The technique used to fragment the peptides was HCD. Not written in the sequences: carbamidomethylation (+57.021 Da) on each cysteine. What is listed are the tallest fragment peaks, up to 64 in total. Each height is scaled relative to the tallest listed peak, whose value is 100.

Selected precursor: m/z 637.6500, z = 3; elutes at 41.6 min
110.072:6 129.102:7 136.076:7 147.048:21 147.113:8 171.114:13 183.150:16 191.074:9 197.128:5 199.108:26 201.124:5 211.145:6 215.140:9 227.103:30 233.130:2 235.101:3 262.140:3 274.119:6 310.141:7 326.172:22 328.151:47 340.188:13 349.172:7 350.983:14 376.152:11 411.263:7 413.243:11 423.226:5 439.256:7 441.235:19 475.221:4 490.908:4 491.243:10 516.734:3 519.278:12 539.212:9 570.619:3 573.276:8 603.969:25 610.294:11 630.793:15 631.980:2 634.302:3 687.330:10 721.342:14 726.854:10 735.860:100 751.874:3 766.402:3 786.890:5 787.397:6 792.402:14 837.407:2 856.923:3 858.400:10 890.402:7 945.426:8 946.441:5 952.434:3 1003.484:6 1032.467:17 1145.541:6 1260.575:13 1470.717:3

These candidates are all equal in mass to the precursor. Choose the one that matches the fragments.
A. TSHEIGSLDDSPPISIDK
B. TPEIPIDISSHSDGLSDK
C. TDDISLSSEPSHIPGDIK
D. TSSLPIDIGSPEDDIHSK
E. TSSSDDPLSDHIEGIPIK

B, peptide TPEIPIDISSHSDGLSDK. For the b and y ions, the match counts are 2 for A, 23 for B, 1 for C, 1 for D and 1 for E.

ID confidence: strong
Fragment ions: imm. H at 110.072, y1-18 at 129.102, y1 at 147.113, a2 at 171.114, int. IP-28 at 183.150, b2 at 199.108, int. IS at 201.124, int. IP at 211.145, int. PE at 227.103, y2 at 262.140, b3-18 at 310.141, int. PID at 326.172, b3 at 328.151, int. PEI at 340.188, y3 at 349.172, a4 at 413.243, b4-18 at 423.226, int. IPID at 439.256, b4 at 441.235, y10^2 at 516.734, y5 at 519.278, y11^2 at 573.276, y17^3 at 603.969, y12^2 at 630.793, precursor-17^3 at 631.980, y6 at 634.302, y13^2 at 687.330, y7 at 721.342, y14-18^2 at 726.854, y14^2 at 735.860, b7 at 766.402, y15^2 at 792.402, y16^2 at 856.923, y8 at 858.400, y9 at 945.426, y10 at 1032.467, y11 at 1145.541, y12 at 1260.575, y14 at 1470.717